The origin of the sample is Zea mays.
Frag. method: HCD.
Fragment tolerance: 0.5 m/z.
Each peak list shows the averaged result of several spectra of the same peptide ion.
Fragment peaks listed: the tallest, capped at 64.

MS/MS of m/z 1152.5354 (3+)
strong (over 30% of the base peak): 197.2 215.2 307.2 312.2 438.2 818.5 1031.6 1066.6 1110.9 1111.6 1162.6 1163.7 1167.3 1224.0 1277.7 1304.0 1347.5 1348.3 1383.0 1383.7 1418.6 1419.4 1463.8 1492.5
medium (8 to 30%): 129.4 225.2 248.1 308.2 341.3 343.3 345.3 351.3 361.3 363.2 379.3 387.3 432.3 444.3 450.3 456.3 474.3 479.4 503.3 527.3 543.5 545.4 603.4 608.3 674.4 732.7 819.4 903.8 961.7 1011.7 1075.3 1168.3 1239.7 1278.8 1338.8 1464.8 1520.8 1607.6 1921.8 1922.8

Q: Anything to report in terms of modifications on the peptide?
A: Yes, this peptide carries carbamidomethylation on C10 and carbamidomethylation on C30.

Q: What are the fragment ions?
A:
* 307.2 = y2
* 479.4 = y4
* 608.3 = y5
* 361.3 = y6²⁺
* 818.5 = y7
* 1031.6 = y9
* 1162.6 = y10
* 1277.7 = y11
* 1463.8 = y12
* 732.7 = y12²⁺
* 903.8 = y15²⁺
* 961.7 = y16²⁺
* 1075.3 = y18²⁺
* 1110.9 = y19²⁺
* 1167.3 = y20²⁺
* 1224.0 = y21²⁺
* 1304.0 = y22²⁺
* 1347.5 = y23²⁺
* 1383.0 = y24²⁺
* 1418.6 = y25²⁺
* 1607.6 = y29²⁺
* 474.3 = b5
* 225.2 = b2-H2O
* 312.2 = b3-H2O
* 456.3 = b5-H2O
* 603.4 = b6-H2O
* 215.2 = a2
* 674.4 = b7-H2O or y17³⁺
* 819.4 = y7 M+1
* 1163.7 = y10 M+1
* 1278.8 = y11 M+1
* 1464.8 = y12 M+1

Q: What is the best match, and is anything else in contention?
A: EISSGFAASC(+57.02)LIAQVDETLWDMGRPLEGDC(+57.02)K (prob. 99%)

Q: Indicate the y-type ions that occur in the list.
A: y2, y4, y5, y6, y7, y9, y10, y11, y12, y15, y16, y18, y19, y20, y21, y22, y23, y24, y25 and y29.

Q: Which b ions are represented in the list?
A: b5.